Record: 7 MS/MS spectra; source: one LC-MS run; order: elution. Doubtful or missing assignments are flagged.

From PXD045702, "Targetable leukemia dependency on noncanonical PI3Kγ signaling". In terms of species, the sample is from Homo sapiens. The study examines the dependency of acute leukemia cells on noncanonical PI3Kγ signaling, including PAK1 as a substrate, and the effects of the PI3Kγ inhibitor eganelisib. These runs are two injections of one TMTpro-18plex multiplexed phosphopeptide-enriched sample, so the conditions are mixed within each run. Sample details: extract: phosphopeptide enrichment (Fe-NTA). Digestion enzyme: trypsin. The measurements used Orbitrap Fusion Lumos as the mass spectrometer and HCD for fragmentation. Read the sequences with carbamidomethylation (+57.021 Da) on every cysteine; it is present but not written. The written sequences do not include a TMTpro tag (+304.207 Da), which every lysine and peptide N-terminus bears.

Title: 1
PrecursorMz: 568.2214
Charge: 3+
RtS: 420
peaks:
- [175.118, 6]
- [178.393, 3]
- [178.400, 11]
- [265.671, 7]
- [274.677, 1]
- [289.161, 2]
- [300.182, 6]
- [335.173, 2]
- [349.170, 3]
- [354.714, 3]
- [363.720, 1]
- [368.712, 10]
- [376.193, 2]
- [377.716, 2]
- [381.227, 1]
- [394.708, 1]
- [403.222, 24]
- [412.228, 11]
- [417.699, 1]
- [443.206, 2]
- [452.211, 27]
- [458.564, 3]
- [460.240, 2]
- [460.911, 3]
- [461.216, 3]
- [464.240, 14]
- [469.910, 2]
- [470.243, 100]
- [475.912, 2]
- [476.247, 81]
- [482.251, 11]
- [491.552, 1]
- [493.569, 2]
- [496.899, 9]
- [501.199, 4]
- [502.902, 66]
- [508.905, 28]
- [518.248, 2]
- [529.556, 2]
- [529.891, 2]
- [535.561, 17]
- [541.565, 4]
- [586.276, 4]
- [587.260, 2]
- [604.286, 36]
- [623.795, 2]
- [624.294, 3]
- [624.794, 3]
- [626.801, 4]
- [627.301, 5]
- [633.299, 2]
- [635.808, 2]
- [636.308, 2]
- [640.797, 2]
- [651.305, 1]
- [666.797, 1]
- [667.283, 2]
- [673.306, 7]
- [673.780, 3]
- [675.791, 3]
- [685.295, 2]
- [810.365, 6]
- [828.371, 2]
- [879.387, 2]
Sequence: S[Phospho]RS[Phospho]HS[Phospho]PMSNR
Est. probability: 99%
Other possibilities: none close
Modified residues: phosphorylation on S1, phosphorylation on S3 and phosphorylation on S5; Cleavages seen: 4 of 9; Protein match: Transformer-2 protein homolog alpha (TRA2A, Q13595); Order not shown by the fragments: S1-S5, P6-M7
Fragment matches:
y(5)	604.286
p-H3PO4³⁺	535.561
b(2)-H3PO4²⁺	265.671
y(6)-H3PO4	673.306
y(7)-H3PO4	810.365
y(1)	175.118
b(5)-H3PO4²⁺	501.199
y(5)-H2O	586.276
b(3)-H3PO4²⁺	349.170
y(5)-NH3	587.260
y(3)	376.193
y(2)	289.161
b(4)-H3PO4²⁺	417.699

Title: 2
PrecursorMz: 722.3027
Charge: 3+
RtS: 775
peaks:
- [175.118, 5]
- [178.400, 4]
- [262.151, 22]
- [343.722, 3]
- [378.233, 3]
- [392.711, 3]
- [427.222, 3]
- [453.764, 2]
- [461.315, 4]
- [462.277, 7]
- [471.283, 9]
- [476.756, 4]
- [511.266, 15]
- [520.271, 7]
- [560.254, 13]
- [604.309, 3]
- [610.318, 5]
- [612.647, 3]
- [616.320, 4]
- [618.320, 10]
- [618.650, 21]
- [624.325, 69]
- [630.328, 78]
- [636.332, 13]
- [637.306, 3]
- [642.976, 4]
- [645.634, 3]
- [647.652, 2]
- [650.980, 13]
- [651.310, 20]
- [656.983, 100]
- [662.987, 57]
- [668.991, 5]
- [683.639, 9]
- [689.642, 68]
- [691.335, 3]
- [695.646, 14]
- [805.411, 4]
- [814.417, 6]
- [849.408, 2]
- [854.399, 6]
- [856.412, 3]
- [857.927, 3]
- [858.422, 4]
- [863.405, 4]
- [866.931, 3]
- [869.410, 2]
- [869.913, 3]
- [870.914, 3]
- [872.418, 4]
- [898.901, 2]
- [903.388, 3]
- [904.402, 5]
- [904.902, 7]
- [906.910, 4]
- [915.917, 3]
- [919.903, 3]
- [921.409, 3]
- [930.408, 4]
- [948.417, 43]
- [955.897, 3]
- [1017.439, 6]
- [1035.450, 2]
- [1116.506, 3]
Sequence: RS[Phospho]RS[Phospho]VS[Phospho]PCSNVESR
Est. probability: 99%
Other possibilities: none close
Modified residues: phosphorylation on S2, phosphorylation on S4 and phosphorylation on S6; Cleavages seen: 7 of 13; Protein match: Serine/arginine repetitive matrix protein 2 (SRRM2, Q9UQ35); Order not shown by the fragments: S2-R3, S4-S6, P7-C8, N10-E12
Fragment matches:
p-H3PO4³⁺	689.642
y(8)	948.417
y(2)	262.151
b(6)-H3PO4²⁺	560.254
y(9)-H3PO4	1017.439
y(1)	175.118
y(8)-H2O	930.408
b(5)-H3PO4²⁺	476.756
b(1)	461.315
b(12)-H3PO4²⁺	903.388
b(3)-H3PO4²⁺	343.722
y(10)-H3PO4	1116.506
y(5)	604.309
y(6)	691.335
b(4)-H3PO4²⁺	427.222
b(3)²⁺	392.711

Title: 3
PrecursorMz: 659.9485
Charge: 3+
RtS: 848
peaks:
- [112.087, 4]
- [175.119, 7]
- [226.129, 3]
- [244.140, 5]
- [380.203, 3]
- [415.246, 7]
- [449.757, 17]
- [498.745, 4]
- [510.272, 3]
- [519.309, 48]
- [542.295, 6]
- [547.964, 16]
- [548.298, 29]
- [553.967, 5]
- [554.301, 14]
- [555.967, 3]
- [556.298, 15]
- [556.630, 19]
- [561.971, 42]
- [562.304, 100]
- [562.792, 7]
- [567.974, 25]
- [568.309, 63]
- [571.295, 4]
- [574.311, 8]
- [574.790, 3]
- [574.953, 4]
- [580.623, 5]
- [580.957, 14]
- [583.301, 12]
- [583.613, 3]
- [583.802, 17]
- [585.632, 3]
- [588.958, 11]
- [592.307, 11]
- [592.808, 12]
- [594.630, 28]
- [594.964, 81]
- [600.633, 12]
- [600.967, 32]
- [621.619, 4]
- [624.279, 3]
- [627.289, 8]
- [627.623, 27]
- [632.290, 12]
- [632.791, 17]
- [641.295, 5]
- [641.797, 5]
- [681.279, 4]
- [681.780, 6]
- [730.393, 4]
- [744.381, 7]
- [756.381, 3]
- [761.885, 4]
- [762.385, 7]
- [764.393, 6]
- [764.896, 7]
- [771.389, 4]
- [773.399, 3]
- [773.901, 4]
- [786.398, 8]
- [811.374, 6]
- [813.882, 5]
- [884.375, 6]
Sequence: VDGPRS[Phospho]PS[Phospho]YGRS[Phospho]R
Est. probability: 60%
Other possibilities: VDGPRS[Phospho]PSY[Phospho]GRS[Phospho]R [15%]
The peaks do not settle the modification site.
Fragment matches, taking the likeliest candidate:
b(2)	519.309
b(6)-H3PO4²⁺	449.757
p-H3PO4³⁺	627.289
b(5)²⁺	415.246
y(1)	175.119
y(11)-H3PO4²⁺ iso1	681.780
y(7)-H3PO4	884.375
y(2)-H3PO4	244.140
b(6)²⁺	498.745
y(11)-H3PO4²⁺	681.279
imm. R-NH3	112.087

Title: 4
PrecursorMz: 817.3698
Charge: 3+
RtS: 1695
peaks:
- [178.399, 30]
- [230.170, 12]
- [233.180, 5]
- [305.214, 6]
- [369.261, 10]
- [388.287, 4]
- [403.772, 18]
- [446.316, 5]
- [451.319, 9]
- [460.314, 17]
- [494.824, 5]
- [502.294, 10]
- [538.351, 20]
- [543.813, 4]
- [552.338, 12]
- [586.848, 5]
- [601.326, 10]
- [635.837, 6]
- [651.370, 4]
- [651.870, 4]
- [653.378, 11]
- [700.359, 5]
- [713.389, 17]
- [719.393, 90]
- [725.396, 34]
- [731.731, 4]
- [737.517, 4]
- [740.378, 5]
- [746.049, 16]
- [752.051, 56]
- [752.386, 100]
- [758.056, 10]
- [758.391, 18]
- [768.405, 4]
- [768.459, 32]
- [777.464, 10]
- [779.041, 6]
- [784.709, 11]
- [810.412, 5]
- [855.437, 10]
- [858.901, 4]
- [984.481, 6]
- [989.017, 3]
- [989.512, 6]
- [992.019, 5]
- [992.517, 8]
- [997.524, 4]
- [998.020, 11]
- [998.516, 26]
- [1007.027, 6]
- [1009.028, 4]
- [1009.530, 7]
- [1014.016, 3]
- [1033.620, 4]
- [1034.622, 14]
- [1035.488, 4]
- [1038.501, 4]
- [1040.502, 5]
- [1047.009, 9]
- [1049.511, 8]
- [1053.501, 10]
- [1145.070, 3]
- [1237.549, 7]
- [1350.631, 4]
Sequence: KS[Phospho]LS[Phospho]DS[Phospho]ESDDSK
Est. probability: 98%
Other possibilities: none close
Modified residues: phosphorylation on S2, phosphorylation on S4 and phosphorylation on S6; Cleavages seen: 7 of 11; Protein match: Chromobox protein homolog 3 (CBX3, Q13185); Order not shown by the fragments: S2-S6
Fragment matches:
y(2)	538.351
b(2)-H3PO4²⁺	403.772
b(3)-H3PO4²⁺	460.314
y(3)	653.378
p-H3PO4³⁺	784.709
b(5)-H3PO4²⁺	601.326
b(1)²⁺	369.261
y(5)	855.437
y(7)-H3PO4	1053.501
y(1)	451.319
cleaved tag	305.214
y(6)	984.481
b(4)-H3PO4²⁺	543.813
b(1)	737.517
y(4)	768.405

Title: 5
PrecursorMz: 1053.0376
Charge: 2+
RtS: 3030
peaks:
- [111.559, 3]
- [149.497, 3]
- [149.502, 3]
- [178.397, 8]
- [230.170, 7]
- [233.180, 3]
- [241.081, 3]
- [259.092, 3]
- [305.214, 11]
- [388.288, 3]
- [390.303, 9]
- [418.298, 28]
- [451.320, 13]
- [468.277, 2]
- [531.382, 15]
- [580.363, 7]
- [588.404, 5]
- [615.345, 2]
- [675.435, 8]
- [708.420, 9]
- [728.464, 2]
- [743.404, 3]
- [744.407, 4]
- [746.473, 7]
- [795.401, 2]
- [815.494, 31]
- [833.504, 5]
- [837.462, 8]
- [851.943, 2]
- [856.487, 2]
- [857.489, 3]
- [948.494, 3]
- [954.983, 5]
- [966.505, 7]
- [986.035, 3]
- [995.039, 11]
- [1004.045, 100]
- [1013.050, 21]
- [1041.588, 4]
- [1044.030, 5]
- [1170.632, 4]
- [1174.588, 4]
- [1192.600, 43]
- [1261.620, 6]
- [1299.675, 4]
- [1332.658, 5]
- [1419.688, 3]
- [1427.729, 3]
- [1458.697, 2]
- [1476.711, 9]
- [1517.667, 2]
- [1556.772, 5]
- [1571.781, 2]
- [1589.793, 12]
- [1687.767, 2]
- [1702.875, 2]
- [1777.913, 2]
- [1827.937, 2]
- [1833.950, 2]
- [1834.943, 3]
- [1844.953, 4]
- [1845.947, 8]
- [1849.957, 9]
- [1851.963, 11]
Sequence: ILGSAS[Phospho]PEEEQEK
Est. probability: 99%
Other possibilities: none close
Modified residues: phosphorylation on S6; Cleavages seen: 11 of 12; Protein match: SUZ RNA-binding domain-containing (SZRD1, Q7Z422); Order not shown by the fragments: P7-E8
Fragment matches:
p-H3PO4²⁺	1004.045
y(7)	1192.600
b(6)-H3PO4	815.494
b(1)	418.298
b(2)	531.382
y(1)	451.320
y(12)-H3PO4	1589.793
cleaved tag	305.214
a(1)	390.303
y(11)-H3PO4	1476.711
y(3)	708.420
y(4)	837.462
b(4)	675.435
y(5)	966.505
b(5)	746.473
y(2)	580.363
y(8)-H3PO4	1261.620
y(9)-H3PO4	1332.658
p-H2O²⁺	1044.030
b(12)-H3PO4	1556.772
b(3)	588.404
y(7)-H2O	1174.588
b(9)-H3PO4	1170.632
b(10)-H3PO4	1299.675
b(8)-H3PO4	1041.588
y(10)-H3PO4	1419.688
b(11)-H3PO4	1427.729
internal-EE-H2O	241.081
internal-EE	259.092
y(5)-H2O	948.494
y(10)	1517.667
y(12)-H3PO4²⁺	795.401
b(5)-H2O	728.464
y(12)	1687.767

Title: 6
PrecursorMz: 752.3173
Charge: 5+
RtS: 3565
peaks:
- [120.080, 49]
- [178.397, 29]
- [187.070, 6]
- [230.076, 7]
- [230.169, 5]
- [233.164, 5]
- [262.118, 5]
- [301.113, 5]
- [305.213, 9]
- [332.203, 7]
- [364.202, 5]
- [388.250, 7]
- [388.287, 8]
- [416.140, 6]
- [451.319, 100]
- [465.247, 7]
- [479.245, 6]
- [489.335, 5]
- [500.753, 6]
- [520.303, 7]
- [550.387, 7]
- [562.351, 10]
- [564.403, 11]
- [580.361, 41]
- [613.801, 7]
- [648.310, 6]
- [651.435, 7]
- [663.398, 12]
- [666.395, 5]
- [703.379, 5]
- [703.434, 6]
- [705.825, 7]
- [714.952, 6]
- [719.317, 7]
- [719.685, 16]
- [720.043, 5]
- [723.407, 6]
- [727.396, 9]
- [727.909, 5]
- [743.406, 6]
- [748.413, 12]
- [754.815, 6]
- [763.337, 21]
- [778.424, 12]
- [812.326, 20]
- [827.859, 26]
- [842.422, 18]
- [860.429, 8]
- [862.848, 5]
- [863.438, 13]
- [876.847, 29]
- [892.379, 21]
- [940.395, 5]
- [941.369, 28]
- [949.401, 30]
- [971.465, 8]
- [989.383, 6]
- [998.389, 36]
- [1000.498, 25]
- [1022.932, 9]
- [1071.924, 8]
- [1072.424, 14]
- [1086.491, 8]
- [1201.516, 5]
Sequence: SQLDDHPES[Phospho]DDEENFIDANDDEDM[Oxidation]EK picked at isotope +1
Est. probability: 98%
Other possibilities: none close
Modified residues: phosphorylation on S9 and oxidation on M24; Cleavages seen: 18 of 25; Protein match: CCAAT/enhancer-binding protein zeta (CEBPZ, Q03701); Order not shown by the fragments: S1-Q2, L3-D4, P7-E8, S9-D10, I16-N19
Fragment matches:
y(1)	451.319
imm. F	120.080
y(2)	580.361
b(14)²⁺	998.389
b(14)-H3PO4²⁺	949.401
b(12)²⁺	876.847
b(13)²⁺	941.369
b(12)-H3PO4²⁺	827.859
b(6)	1000.498
b(13)-H3PO4²⁺	892.379
b(11)-H3PO4²⁺	763.337
b(11)²⁺	812.326
y(4)	842.422
b(15)²⁺ iso1	1072.424
b(5)	863.438
y(4)-CH4SO	778.424
y(3)-CH4SO	663.398
b(4)	748.413
y(2)-H2O	562.351
cleaved tag	305.213
y(3)	727.396
b(15)-H3PO4²⁺	1022.932
y(5)	971.465
y(6)	1086.491
b(15)²⁺	1071.924
b(2)	520.303
b(10)-H3PO4²⁺	705.825
b(8)²⁺	613.801
internal-ND	230.076
y(3)-CH4SO²⁺	332.203
internal-DA	187.070
b(14)-H2O²⁺	989.383
b(9)-H3PO4²⁺	648.310
internal-DAND	416.140
b(6)²⁺	500.753
b(10)²⁺	754.815
y(7)	1201.516
y(3)²⁺	364.202
internal-NF	262.118
internal-DAN	301.113

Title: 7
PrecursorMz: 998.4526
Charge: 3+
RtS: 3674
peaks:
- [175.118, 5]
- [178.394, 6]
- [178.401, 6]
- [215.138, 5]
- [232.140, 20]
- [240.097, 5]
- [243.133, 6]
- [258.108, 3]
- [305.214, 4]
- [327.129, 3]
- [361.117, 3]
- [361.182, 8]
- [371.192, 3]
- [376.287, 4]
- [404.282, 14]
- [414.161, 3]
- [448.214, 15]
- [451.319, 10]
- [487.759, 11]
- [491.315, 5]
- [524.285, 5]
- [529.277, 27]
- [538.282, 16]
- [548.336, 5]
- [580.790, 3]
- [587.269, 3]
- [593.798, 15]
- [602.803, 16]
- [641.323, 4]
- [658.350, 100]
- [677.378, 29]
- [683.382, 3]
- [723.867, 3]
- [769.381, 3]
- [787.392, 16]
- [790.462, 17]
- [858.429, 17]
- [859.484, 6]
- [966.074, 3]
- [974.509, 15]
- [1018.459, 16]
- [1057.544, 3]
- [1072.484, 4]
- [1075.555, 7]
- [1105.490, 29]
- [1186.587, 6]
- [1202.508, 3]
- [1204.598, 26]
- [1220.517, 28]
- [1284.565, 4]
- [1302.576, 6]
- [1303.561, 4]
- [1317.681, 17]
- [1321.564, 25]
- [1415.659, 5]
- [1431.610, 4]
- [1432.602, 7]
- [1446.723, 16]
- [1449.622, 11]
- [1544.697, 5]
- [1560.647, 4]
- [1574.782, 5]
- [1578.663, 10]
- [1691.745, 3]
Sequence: VSGEIS[Phospho]DTELEQTDSCAEPLSEGR
Est. probability: 90%
Other possibilities: none close
Modified residues: phosphorylation on S6; Cleavages seen: 20 of 23; Protein match: Poly(A)-specific ribonuclease PARN (PARN, O95453); Order not shown by the fragments: S6-D7, T8-E9, P19-L20
Fragment matches:
y(6)	658.350
b(4)	677.378
y(10)	1105.490
y(11)	1220.517
b(9)-H3PO4	1204.598
y(12)	1321.564
y(2)	232.140
b(10)-H3PO4	1317.681
b(5)	790.462
y(8)	858.429
b(11)-H3PO4	1446.723
y(7)	787.392
y(9)	1018.459
y(4)	448.214
b(7)-H3PO4	974.509
b(1)	404.282
y(13)	1449.622
y(14)	1578.663
y(3)	361.182
b(8)-H3PO4	1075.555
y(13)-NH3	1432.602
b(9)	1302.576
internal-EI	243.133
b(6)-H3PO4	859.484
b(2)	491.315
b(12)-H3PO4	1574.782
b(3)	548.336
y(1)	175.118
internal-EQ-H2O	240.097
b(10)	1415.659
b(11)	1544.697
internal-EI-CO	215.138
b(7)	1072.484
y(6)-NH3	641.323
b(9)-H2O	1284.565
cleaved tag	305.214
y(13)-H2O	1431.610
y(12)-H2O	1303.561
y(14)-H2O	1560.647
a(1)	376.287
y(7)-H2O	769.381
y(11)-H2O	1202.508
internal-EQ	258.108
internal-CAE	361.117
internal-LEQ	371.192
y(15)	1691.745